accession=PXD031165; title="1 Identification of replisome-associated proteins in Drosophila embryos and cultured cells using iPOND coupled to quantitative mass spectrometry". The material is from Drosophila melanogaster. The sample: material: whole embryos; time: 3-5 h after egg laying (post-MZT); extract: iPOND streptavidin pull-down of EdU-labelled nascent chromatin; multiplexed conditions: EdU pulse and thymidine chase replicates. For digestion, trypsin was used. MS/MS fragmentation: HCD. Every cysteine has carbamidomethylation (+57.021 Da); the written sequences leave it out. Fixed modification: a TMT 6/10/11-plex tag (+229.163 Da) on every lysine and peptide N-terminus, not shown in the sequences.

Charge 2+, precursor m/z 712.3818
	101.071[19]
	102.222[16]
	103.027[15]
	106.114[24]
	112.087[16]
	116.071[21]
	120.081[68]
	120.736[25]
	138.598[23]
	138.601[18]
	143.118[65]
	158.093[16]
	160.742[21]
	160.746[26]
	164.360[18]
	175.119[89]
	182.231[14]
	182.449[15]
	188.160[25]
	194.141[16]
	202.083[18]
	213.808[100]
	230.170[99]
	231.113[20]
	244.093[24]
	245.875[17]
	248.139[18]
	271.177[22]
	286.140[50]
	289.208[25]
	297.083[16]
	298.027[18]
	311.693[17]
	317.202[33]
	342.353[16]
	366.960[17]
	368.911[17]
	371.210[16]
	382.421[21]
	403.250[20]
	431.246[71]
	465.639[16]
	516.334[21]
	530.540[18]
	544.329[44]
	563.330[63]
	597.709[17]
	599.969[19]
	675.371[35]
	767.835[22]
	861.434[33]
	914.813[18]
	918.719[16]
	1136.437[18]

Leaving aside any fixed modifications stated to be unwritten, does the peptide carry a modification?
The answer is no.

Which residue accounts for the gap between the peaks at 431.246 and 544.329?
The gap is 113.083, which matches leucine or isoleucine (L/I), residue mass 113.084.

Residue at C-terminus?
Residue: arginine (R).

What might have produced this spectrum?
- SNIMADQFIR: 0.99

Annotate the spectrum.
m/z 101.071: imm Q
m/z 112.087: imm R-NH3
m/z 120.081: imm F
m/z 158.093: y1-NH3
m/z 175.119: y1
m/z 230.170: tag ion
m/z 271.177: y2-NH3
m/z 289.208: a1
m/z 317.202: b1
m/z 403.250: a2
m/z 431.246: b2
m/z 516.334: a3
m/z 544.329: b3
m/z 563.330: y4
m/z 675.371: b4
m/z 861.434: b6

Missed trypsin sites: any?
It has none.

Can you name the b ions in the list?
b1, b2, b3, b4 and b6.